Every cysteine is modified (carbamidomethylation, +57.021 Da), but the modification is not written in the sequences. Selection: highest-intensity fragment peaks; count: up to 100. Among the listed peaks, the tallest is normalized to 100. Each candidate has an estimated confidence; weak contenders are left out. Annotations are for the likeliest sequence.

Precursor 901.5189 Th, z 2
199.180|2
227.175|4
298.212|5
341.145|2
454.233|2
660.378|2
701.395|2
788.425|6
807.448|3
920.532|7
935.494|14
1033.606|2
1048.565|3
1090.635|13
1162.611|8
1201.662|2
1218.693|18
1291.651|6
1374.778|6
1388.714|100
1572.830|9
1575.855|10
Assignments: y5 (660.378); y6 (807.448); y7 (920.532); y8 (1033.606); y9 (1090.635); y10 (1218.693); y12 (1374.778); y14 (1575.855); y14²⁺ (788.425); b2 (227.175); y10-NH3 (1201.662); a2 (199.180)
Candidates, best first:
* IISNGVQGILFSVLWR (firm, 99%)
Chemical formula: C85H136N22O21 | Theoretical neutral mass: 1801.0250 Da | Backbone bonds with an ion: 8 of 15 | Precursor neutral mass: 1801.023 Da | Order not fixed by the main ion series: S3-N4, G5-V6, S12-R16
Likely also present: IIALPENIFSALLNDR [z=2] - b3 (298.212); y6 (701.395); y8 (935.494); y10 (1162.611); y11 (1291.651); y12 (1388.714); y14 (1572.830)

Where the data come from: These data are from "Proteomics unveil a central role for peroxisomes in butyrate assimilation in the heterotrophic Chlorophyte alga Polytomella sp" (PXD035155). Taxonomy: Polytomella sp. SAG 198.80. Experimental condition: strain: SAG 198.80; material: cells; medium: HBP medium with butyrate (1 gC/L); time: exponential growth phase. Protein cleavage by trypsin. Which instrument? Q Exactive HF.